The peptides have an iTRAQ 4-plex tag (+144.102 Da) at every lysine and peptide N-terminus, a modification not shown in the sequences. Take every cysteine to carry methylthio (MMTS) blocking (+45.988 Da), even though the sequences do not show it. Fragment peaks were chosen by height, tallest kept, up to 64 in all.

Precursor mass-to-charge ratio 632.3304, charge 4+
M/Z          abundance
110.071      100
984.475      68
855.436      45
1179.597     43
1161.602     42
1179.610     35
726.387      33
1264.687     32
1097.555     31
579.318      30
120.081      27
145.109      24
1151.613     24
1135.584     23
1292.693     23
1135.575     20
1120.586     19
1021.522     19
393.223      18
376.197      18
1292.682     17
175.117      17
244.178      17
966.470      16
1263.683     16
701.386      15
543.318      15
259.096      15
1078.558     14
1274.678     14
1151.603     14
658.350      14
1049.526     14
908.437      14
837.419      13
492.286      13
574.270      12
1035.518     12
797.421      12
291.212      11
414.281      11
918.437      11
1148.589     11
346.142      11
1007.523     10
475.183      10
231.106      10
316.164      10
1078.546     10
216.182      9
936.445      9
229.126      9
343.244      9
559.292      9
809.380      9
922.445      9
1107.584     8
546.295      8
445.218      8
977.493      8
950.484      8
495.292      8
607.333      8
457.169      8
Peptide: VVAEDRYTTIHIEEFSVFAR
ID confidence: 99%
Alternative assignments: n/a
Modifications: only the fixed ones | Molecular formula: C112[13C]3H176N29[15N]O34 | Monoisotopic mass: 2525.3036 Da | Matched intensity: 63% | Backbone bonds with an ion: 17 of 19 | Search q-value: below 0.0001 | Measured neutral mass: 2525.292 Da | Order taken from the database: R6-Y7, F18-A19
Matched peaks:
immonium H	110.071
immonium F	120.081
whole tag	145.109
y1	175.117
a1	216.182
y2-17	229.126
b1	244.178
b2	343.244
y3-17	376.197
y3	393.223
b3	414.281
y4	492.286
b4	543.318
y5	579.318
b5	658.350
y6	726.387
b6-17	797.421
y7-18	837.419
y7	855.436
y8-18	966.470
b7	977.493
y8	984.475
b8	1078.558
y9	1097.555
a9	1151.613
b9-18	1161.602
b9	1179.610
a10	1264.687
b10-18	1274.678
b10	1292.693

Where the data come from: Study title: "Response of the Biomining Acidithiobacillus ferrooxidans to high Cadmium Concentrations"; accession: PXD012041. Organism(s): Acidithiobacillus ferrooxidans ATCC 53993. The sample: strain: ATCC 53993; material: cells; itraq mix: control (114), adapted to 100 mM CdSO4 (115), 60 min shock in 75 mM CdSO4 (116). Digested with trypsin. For these measurements the instrument was TripleTOF 5600.